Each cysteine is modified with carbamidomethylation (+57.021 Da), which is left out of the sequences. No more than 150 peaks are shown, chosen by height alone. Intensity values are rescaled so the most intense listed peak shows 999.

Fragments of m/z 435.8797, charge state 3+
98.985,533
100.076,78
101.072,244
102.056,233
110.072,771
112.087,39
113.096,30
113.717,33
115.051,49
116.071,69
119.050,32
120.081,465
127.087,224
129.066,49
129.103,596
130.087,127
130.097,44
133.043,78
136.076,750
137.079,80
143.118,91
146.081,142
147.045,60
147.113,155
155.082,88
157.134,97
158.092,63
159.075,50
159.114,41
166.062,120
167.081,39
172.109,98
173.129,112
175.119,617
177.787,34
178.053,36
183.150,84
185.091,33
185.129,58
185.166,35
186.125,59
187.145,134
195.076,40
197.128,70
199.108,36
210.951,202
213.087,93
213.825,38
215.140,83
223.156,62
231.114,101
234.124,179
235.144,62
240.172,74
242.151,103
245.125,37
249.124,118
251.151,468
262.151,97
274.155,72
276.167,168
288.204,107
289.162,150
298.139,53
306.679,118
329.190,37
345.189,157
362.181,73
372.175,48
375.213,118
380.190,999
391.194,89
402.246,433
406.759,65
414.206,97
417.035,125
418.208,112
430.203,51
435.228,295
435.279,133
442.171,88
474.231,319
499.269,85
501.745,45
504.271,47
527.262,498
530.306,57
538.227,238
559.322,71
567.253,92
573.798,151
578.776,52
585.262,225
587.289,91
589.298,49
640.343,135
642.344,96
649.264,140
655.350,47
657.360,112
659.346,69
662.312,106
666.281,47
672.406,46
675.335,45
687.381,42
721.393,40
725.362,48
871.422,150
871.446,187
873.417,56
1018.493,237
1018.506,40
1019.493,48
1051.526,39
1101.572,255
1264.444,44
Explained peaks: 175.119 (y1); 262.151 (y2); 538.227 (y4); 666.281 (y5); 251.151 (b2); 380.190 (b3); 527.262 (b4); 640.343 (b5); 158.092 (y1-17); 245.125 (y2-17); 345.189 (y3-64); 474.231 (y4-64); 649.264 (y5-17); 362.181 (b3-18); 223.156 (a2); 499.269 (a4); 430.203 (p-17^3+); 101.072 (immonium Q); 102.056 (immonium E); 110.072 (immonium H); 112.087 (immonium R-17); 120.081 (immonium F)
Match: IHEFLQEM(ox)SR [0.99]
Precursor error: -0.8 ppm; Explained intensity: 36%; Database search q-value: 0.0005; From protein: Alpha,alpha-phosphotrehalase (treC, A0A7H8U9P7); Observed mass: 1304.617 Da; Residues the ladder does not order: I1-H2, E7-M8

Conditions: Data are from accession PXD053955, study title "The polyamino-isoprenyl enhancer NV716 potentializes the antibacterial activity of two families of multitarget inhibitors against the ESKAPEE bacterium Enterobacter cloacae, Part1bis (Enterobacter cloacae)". The sample was obtained from Enterobacter cloacae. Recorded for this sample: strain: ATCC 23355; material: cell lysate; extract: streptavidin enrichment of click-labelled proteins. Protein digestion was performed with trypsin. Mass spectrometer used: Q Exactive Plus. Note that fragments of known charge are reported as if singly charged.